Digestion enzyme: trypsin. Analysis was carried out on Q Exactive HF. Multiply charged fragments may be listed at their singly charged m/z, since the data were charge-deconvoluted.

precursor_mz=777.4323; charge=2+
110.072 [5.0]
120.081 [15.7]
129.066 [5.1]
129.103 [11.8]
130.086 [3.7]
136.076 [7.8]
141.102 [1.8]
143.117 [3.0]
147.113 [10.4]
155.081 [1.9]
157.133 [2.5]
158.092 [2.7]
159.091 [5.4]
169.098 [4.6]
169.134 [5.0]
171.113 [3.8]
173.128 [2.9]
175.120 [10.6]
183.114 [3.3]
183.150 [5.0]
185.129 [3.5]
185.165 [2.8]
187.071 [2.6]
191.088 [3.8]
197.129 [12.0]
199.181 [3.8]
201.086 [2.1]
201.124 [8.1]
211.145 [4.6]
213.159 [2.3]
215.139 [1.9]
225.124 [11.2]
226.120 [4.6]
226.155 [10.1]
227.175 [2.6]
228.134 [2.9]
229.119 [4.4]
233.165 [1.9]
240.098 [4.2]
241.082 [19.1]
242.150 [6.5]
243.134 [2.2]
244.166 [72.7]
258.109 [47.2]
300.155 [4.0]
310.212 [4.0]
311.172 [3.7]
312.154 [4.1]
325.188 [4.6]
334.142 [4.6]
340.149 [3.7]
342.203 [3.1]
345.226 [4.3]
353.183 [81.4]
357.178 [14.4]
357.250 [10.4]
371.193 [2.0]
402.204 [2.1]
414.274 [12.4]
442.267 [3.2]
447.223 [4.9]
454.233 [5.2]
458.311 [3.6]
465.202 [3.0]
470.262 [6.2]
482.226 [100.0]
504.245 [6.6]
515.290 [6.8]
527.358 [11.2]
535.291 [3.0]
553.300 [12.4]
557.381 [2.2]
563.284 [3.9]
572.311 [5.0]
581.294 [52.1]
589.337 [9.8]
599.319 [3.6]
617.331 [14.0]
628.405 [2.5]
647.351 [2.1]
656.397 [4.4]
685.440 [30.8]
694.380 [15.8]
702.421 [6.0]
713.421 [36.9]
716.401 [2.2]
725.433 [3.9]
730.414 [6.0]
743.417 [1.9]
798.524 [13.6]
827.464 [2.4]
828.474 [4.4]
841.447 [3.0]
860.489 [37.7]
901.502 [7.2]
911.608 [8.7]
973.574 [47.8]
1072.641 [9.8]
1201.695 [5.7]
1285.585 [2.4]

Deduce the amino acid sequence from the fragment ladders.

Neutral mass 1552.850 Da (precursor m/z 777.4323, 2+).

The y-ion series, read from the C-terminus, with a start of 19.018 (water plus a proton):
y1 147.113: +128.095 = K
y2 244.166: +97.053 = P
y3 357.250: +113.084 = L/I
y4 414.274: +57.024 = G
y5 527.358: +113.084 = L/I
y6 656.397: +129.039 = E
y7 713.421: +57.024 = G
y8 860.489: +147.068 = F
y9 973.574: +113.085 = L/I
y10 1072.641: +99.067 = V
y11 1201.695: +129.054 = E
Mass difference, last y ion to MH+: 352.16 = an unresolved gap

The b series goes from the N-terminus, and its starting value is a proton (1.007):
b? 225.124: +224.117 = an unresolved gap
b? 353.183: +128.059 = Q
b? 482.226: +129.043 = E
b? 581.294: +99.068 = V
b? 694.380: +113.086 = L/I
b? 841.447: +147.067 = F

Result: <224.117>QEVLFGELGLPK, incomplete where a mass is shown. Leu and Ile weigh the same, so both are written L.

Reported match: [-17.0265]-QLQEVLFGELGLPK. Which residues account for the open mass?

Gap 224.117 -> [-17.0265]-QL (224.116)
Total: 1552.850 Da calculated, 1552.850 Da from the precursor.

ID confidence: firm, 99%
What each peak is: 120.08 = imm. F, 129.10 = y1-H2O, 130.09 = y1-NH3, 143.12 = internal LG-CO, 147.11 = y1, 171.11 = internal LG, 183.15 = internal LP-CO, 185.17 = internal VL-CO, 187.07 = internal GE, 197.13 = a2, 201.12 = internal EV-CO, 211.15 = internal LP, 213.16 = internal VL, 215.14 = internal EL-CO, 225.12 = b2, 226.16 = y2-H2O, 229.12 = internal EV, 240.10 = internal QE-H2O, 242.15 = internal LQ, 243.13 = internal EL, 244.17 = y2, 258.11 = internal QE, 300.16 = internal GEL, 325.19 = a3, 334.14 = internal FGE, 342.20 = internal EVL, 353.18 = b3, 357.18 = internal QEV, 357.25 = y3, 371.19 = internal LQE, 414.27 = y4, 447.22 = internal LFGE, 454.23 = a4, 465.20 = b4-NH3, 470.26 = internal LQEV, 482.23 = b4, 527.36 = y5, 553.30 = a5, 563.28 = b5-H2O, 581.29 = b5, 656.40 = y6, 694.38 = b6, 713.42 = y7, 841.45 = b7, 860.49 = y8, 973.57 = y9, 1072.64 = y10, 1201.70 = y11